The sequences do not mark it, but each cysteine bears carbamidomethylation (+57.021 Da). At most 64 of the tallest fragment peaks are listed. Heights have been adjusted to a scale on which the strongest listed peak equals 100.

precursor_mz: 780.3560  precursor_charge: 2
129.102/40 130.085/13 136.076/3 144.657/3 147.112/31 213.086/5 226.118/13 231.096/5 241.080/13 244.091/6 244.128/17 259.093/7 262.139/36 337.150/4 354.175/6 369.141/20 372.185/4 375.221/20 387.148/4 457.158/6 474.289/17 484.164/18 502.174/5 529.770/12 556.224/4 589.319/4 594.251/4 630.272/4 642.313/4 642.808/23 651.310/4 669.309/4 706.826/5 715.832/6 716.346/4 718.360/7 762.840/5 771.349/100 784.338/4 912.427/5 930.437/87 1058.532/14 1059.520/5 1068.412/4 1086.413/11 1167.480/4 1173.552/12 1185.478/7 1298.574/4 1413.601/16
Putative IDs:
1. EEQDKPDEDVLDK (firm)
Modifications: none
Calculated monoisotopic mass: 1558.6999 Da
Precursor mass error: -1.5 ppm
Share of listed intensity explained: 92%
Precursor neutral mass: 1558.697 Da
Residues whose order the peaks leave open: P6-D7
Peak assignments:
ion	m/z
y1-H2O+	129.102
y1-NH3+	130.085
y1+	147.112
int. PD	213.086
a2+	231.096
b2-H2O+	241.080
int. QD	244.091
y2-H2O+	244.128
b2+	259.093
y2+	262.139
b3-H2O+	369.141
int. QDK	372.185
y3+	375.221
b3+	387.148
int. PDED	457.158
y4+	474.289
b4-H2O+	484.164
b4+	502.174
y9++	529.770
int. PDEDV	556.224
y5+	589.319
b5+	630.272
y11-H2O++	642.313
y11-NH3++	642.808
y11++	651.310
int. PDEDVL	669.309
y12-H2O++	706.826
y12++	715.832
y6+	718.360
precursor-H2O++	771.349
y8-H2O+	912.427
y8+	930.437
y9+	1058.532
b9-H2O+	1068.412
b9+	1086.413
b10-H2O+	1167.480
y10+	1173.552
b10+	1185.478
b11+	1298.574
b12+	1413.601

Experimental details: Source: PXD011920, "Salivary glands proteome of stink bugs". Sample details: material: salivary glands (mature females); extract: soluble protein, trypsin digest. Peptides were generated by digestion with trypsin. The mass spectrometer was Q Exactive Plus.